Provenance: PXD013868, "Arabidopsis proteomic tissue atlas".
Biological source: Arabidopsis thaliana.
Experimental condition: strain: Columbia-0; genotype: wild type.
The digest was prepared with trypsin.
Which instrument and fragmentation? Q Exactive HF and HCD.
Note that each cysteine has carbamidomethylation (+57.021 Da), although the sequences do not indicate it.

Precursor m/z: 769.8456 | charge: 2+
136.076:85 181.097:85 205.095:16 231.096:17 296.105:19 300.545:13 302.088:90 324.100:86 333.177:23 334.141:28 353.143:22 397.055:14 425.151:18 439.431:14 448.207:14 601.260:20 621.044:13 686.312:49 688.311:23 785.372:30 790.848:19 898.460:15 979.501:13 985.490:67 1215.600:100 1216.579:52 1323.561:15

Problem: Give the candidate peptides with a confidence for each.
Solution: YCTESIVTHDGEK (confident)

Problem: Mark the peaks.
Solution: immonium Y 136.076 | int TE 231.096 | a2 296.105 | b2 324.100 | y3 333.177 | b3 425.151 | y4 448.207 | y6 686.312 | y12++ 688.311 | y7 785.372 | y8 898.460 | y9 985.490 | y11 1215.600

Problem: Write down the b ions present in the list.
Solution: b2 and b3.

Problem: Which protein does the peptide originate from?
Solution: Thymidine kinase b (TK1B, F4KBF5), residues 119 to 131; the same sequence is also encoded elsewhere (other genes: 2).

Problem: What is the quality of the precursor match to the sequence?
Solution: That is an error of +3.1 ppm, since the calculated m/z is 769.8432.

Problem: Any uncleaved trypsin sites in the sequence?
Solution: None present.